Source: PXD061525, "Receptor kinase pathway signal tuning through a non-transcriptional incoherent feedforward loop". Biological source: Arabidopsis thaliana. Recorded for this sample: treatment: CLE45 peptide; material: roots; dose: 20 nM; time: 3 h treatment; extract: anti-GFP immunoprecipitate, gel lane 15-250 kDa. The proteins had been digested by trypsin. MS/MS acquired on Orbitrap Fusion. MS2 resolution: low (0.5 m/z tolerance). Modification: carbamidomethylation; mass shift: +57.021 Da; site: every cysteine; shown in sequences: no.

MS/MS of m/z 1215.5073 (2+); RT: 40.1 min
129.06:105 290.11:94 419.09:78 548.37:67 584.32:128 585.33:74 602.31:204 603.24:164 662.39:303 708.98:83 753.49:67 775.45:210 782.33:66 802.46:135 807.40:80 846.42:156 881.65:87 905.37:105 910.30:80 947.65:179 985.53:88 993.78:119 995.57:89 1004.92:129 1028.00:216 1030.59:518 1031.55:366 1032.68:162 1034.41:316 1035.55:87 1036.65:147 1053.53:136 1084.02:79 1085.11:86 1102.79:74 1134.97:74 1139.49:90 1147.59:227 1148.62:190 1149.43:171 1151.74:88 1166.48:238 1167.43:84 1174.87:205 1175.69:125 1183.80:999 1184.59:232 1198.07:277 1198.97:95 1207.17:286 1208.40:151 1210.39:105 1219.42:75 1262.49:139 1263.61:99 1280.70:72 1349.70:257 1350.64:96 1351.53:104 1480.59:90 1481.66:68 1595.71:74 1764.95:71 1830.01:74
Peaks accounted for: y(2)+ +DR 290.11 | y(3)+ +E 419.09 | y(4)+ +E 548.37 | y(5)+ +N 662.39 | y(6)+ +L 775.45 | y(7)+ +A 846.42 | y(8)+ +T 947.65 | y(9)+ +S 1034.41 | y(10)+ +L 1147.59 | y(12)+ +SD 1349.70 | y(13)+ +M 1480.59 | y(18)++ 1036.65 | b(5)+ 602.31 | y(19)-H2O++ 1085.11 | b(5)-H2O+ 584.32 | a(9)+ 1053.53 | y(9)+ isotope 1035.55 | y(10)+ isotope 1148.62 | y(12)+ isotope 1350.64 | y(13)+ isotope 1481.66
Suggested sequence: [+42.0106]-SNDKDSM[+15.9949]NMSDLSTALNEEDR
Probability: 0.80
Also possible: [+42.0106]-SNDKDSMNM[+15.9949]SDLSTALNEEDR (0.15)
The peaks do not settle the modification site.
Neutral mass: 2429.000 Da